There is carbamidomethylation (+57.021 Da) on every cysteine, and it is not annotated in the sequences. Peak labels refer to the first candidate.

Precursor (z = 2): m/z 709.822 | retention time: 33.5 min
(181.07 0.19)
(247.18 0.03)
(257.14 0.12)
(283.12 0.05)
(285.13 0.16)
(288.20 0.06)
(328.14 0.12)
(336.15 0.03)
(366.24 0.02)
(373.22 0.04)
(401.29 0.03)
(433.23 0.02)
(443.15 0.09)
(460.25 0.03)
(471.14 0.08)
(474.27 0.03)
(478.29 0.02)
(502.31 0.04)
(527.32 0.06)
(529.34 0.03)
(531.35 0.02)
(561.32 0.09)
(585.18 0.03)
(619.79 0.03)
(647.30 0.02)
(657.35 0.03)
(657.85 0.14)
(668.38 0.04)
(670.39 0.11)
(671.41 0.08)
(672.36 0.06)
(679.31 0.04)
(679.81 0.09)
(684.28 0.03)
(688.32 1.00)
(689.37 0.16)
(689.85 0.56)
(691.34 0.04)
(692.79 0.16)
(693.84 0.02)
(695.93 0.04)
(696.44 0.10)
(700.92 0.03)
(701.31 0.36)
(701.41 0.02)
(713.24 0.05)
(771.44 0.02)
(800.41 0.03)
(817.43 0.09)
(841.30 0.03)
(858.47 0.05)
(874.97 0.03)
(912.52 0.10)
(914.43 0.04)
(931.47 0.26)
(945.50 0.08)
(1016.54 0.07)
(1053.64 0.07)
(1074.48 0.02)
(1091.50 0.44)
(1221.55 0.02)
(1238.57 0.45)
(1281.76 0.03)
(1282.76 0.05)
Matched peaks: y2 +LR 288.20 | y3 +L 401.29 | y4 +C 561.32 | y5 +Q 689.37 | y6 +Q 817.43 | y7 +N 931.47 | y8 +C 1091.50 | y9 +F 1238.57 | y9^2+ 619.79 | b1 +(+43.01)-H 181.07 | b2 +F 328.14 | y6-NH3 800.41 | y8-NH3 1074.48 | y9-NH3 1221.55 | b4-NH3 585.18 | b5-NH3 713.24 | b6-NH3 841.30 | parent-NH3^2+ 701.31
Call: (+43.01)-HFCNQQCLLR
Probability: 99%
Alternatives: none
Calculated monoisotopic mass: 1417.6343 Da | Cleavages seen: 8 of 9 | Protein's organism: Homo sapiens | Measured neutral mass: 1417.629 Da

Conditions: The biological source of the sample is Homo sapiens. The sample: strain: BT-474; material: cultured breast cancer cells; extract: full proteome, hydrophilic strong anion exchange fractionation; fraction: 1. The digestion used trypsin. Frag. method: HCD.